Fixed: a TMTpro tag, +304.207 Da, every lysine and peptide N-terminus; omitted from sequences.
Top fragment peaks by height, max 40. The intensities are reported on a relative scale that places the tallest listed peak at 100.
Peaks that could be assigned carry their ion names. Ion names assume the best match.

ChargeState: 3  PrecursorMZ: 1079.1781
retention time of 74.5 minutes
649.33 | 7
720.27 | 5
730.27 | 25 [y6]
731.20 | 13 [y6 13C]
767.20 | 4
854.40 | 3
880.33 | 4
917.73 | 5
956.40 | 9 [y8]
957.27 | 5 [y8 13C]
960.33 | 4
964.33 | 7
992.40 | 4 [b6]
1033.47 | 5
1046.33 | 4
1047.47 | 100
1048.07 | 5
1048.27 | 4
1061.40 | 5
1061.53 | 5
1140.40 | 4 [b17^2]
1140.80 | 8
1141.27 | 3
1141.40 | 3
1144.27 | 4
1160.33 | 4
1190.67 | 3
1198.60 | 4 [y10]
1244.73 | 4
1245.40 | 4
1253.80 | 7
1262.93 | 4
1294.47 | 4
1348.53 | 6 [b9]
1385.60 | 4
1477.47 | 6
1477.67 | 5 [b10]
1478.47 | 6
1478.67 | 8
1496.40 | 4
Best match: MLDQAENELEN[+0.9840]GTTWQNPEPPVDFR, probability 55%; or MLDQAENELENGTTWQN[+0.9840]PEPPVDFR, probability 10%
Localization is not certain.

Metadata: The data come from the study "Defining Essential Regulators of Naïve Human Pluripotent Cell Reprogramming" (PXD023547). Sample origin: Homo sapiens. The protease here was trypsin. Note that the data were acquired on Orbitrap Fusion Lumos with CID fragmentation. Fragments were measured at unit resolution, so match them within 0.5 m/z.